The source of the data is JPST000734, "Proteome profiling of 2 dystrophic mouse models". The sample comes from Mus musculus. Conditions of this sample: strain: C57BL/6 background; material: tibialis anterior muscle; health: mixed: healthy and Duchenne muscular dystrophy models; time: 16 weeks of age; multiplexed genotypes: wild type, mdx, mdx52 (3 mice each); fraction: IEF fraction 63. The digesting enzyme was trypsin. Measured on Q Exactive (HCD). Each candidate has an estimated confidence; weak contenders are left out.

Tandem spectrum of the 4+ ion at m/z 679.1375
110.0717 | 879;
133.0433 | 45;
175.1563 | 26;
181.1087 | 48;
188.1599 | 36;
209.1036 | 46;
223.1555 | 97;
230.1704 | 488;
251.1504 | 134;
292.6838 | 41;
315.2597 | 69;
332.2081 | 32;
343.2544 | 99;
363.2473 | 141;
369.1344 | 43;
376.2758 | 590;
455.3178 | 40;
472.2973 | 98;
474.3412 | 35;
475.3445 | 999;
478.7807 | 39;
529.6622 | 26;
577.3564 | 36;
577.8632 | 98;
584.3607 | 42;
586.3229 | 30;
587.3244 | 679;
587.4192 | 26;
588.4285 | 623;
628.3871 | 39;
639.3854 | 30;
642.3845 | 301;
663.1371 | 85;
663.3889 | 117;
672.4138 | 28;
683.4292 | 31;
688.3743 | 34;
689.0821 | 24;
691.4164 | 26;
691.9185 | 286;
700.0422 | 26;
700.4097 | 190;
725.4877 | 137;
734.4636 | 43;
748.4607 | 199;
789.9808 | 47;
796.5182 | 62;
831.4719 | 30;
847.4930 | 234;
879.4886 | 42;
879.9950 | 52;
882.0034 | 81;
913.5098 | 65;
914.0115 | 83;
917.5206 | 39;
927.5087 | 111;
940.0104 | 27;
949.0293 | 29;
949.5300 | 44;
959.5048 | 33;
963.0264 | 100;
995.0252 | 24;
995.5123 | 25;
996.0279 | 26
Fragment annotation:
m/z 110.0717: immonium H
m/z 133.0433: immonium C(cam)
m/z 181.1087: int. AH-CO
m/z 209.1036: int. AH
m/z 223.1555: int. HL-CO
m/z 230.1704: tag ion
m/z 251.1504: int. HL
m/z 315.2597: a1
m/z 343.2544: b1
m/z 363.2473: y4++
m/z 369.1344: int. C[+57.0215]AH
m/z 376.2758: y1
m/z 455.3178: int. PK[+229.1629]
m/z 472.2973: b2
m/z 475.3445: y2
m/z 478.7807: y6++
m/z 577.8632: b6++
m/z 584.3607: int. PK[+229.1629]E
m/z 587.3244: b3
m/z 588.4285: y3
m/z 642.3845: b7++
m/z 663.1371: precursor-CH4SO++++
m/z 663.3889: precursor-CH4SO++++ M+1
m/z 672.4138: a4
m/z 683.4292: int. DIPK[+229.1629]
m/z 691.9185: b8++
m/z 700.4097: b4
m/z 725.4877: y4
m/z 748.4607: b9++
m/z 796.5182: y5
m/z 879.4886: b11++
m/z 879.9950: b11++ M+1
m/z 959.5048: b12++
m/z 995.0252: b13++
Best hit: [+229.1629]-IEDIPK[+229.1629]EVLM[+15.9949]DC[+57.0215]AHLVK[+229.1629]
How sure: high
Molecular formula: C112[13C]12H208N25[15N]3O34S2
Monoisotopic mass: 2712.5163 Da
Mass error: +1.7 ppm
Matched intensity: 83%
Bond coverage: 14 of 16
Source protein: Coiled-coil domain-containing protein 25 (Ccdc25, Q78PG9)